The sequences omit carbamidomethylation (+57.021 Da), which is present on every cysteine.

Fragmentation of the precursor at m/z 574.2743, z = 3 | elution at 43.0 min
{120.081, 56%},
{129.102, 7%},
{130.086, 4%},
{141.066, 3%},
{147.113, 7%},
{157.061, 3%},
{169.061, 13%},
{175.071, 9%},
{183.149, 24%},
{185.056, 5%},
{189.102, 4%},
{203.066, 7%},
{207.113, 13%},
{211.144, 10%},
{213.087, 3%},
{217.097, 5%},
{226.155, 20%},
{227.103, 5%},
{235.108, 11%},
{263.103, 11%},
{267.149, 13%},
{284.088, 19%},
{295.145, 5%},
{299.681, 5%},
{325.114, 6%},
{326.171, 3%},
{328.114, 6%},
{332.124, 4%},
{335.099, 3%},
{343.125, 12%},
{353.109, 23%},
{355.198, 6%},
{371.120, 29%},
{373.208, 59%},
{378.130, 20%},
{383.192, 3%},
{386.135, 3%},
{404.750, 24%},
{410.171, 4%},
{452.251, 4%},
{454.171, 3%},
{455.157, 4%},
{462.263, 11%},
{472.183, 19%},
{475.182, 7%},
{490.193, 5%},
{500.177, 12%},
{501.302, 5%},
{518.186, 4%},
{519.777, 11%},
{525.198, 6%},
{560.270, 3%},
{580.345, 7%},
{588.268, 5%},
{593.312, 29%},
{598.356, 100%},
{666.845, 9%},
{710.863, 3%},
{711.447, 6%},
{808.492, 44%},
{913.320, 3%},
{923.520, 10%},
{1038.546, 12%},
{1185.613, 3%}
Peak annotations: 147.113 (y1), 373.208 (y3), 501.302 (y4), 598.356 (y5), 299.681 (y5++), 808.492 (y7), 404.750 (y7++), 923.520 (y8), 462.263 (y8++), 1038.546 (y9), 519.777 (y9++), 1185.613 (y10), 593.312 (y10++), 666.845 (y11++), 913.320 (b8), 129.102 (y1-H2O), 130.086 (y1-NH3), 355.198 (y3-H2O), 580.345 (y5-H2O), 169.061 (b2-H2O), 284.088 (b3-H2O), 371.120 (b4-H2O), 518.186 (b5-H2O), 175.071 (internal-DS-CO), 183.149 (internal-PI-CO), 185.056 (internal-DS-H2O), 203.066 (internal-DS), 207.113 (internal-SF-CO), 211.144 (internal-PI), 213.087 (internal-DP), 217.097 (internal-SF-H2O), 226.155 (internal-PK), 227.103 (internal-PE), 235.108 (internal-SF), 263.103 (internal-FD), 267.149 (internal-FF-CO), 295.145 (internal-FF), 326.171 (internal-DPI), 328.114 (internal-DDP), 378.130 (internal-FDD), 410.171 (internal-FFD), 452.251 (internal-PKPE), 475.182 (internal-FDDP), 525.198 (internal-FFDD), 120.081 (Imm-F)
Plausible peptides:
  EGDSFFDDPIPKPEK	almost certain, 99%
Cleavages seen: 9 of 14; Protein's organism: Homo sapiens

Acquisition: Species of origin: Homo sapiens. Fragmentation by HCD.